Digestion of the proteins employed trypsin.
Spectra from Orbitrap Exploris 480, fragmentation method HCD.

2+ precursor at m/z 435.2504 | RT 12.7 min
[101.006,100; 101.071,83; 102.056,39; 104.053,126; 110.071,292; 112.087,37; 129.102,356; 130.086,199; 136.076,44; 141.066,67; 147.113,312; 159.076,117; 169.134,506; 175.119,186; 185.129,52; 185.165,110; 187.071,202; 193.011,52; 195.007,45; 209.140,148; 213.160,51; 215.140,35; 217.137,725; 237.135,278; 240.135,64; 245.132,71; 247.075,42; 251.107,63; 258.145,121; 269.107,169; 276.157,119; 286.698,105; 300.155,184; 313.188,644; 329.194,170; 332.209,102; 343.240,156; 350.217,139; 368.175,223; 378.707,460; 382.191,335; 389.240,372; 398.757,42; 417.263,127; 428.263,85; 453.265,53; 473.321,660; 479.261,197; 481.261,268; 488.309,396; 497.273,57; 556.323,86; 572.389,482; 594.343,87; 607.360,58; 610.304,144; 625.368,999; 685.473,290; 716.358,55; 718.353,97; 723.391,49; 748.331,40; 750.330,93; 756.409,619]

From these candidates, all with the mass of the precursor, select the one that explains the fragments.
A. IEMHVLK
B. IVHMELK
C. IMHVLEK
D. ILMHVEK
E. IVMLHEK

C
Matched b and y ions: 5 for A, 9 for B, 13 for C, 6 for D and 7 for E.

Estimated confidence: 99%
Marked peaks: {"y1": 147.113, "y2": 276.157, "y3": 389.240, "y4": 488.309, "y5": 625.368, "y5²⁺": 313.188, "y6": 756.409, "y6²⁺": 378.707, "b2": 245.132, "b3": 382.191, "b4": 481.261, "b5": 594.343, "b6": 723.391, "y1-H2O": 129.102, "y1-NH3": 130.086, "y2-H2O": 258.145, "y5-H2O": 607.360, "a2": 217.137, "a4": 453.265, "int VL-CO": 185.165, "int HV-CO": 209.140, "int VL": 213.160, "int HV": 237.135, "int MH": 269.107, "int HVL": 350.217, "int MHV": 368.175, "int HVLE": 479.261, "imm E": 102.056, "imm M": 104.053, "imm H": 110.071}